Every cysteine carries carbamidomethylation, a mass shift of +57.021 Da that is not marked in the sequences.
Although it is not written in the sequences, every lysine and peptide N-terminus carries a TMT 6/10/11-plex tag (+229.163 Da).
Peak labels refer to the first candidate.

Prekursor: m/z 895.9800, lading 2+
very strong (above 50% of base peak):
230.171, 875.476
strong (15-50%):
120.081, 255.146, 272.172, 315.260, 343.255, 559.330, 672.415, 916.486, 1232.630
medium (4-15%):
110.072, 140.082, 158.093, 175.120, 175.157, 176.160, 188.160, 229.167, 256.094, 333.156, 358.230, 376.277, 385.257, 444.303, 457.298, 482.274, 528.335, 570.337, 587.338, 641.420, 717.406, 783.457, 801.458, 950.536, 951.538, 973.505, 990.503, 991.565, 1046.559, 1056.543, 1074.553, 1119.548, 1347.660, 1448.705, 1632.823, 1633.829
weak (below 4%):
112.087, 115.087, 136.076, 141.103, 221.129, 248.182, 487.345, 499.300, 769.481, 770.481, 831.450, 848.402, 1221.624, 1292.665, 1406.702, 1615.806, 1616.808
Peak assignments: 112.087 R-NH3 immonium | 120.081 F immonium | 158.093 y1-NH3+ | 175.120 y1+ | 230.171 intact tag | 255.146 y2-NH3+ | 272.172 y2+ | 315.260 a1+ | 333.156 internal FAN | 343.255 b1+ | 385.257 y3+ | 444.303 b2+ | 482.274 y4-NH3+ | 499.300 y4+ | 559.330 b3+ | 570.337 y5+ | 672.415 b4+ | 717.406 y6+ | 801.458 b5+ | 875.476 y8+ | 916.486 b6+ | 973.505 b7+ | 990.503 y9+ | 1046.559 a8+ | 1056.543 b8-H2O+ | 1074.553 b8+ | 1119.548 y10+ | 1221.624 b9+ | 1232.630 y11+ | 1292.665 b10+ | 1347.660 y12+ | 1406.702 b11+ | 1448.705 y13+
Candidate: ITDIEN[Deamidated]GTFANIPR
Confidence: 99%
Formula: C76[13C]4H128N19[15N]O26
Matched intensity: 77%
Backbone bonds with an ion: 13 of 13
Organism: Mus musculus
Residues the ladder does not order: none

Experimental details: The sample derives from Mus musculus. Recorded for this sample: strain: C57BL/6J; material: pancreatic islets.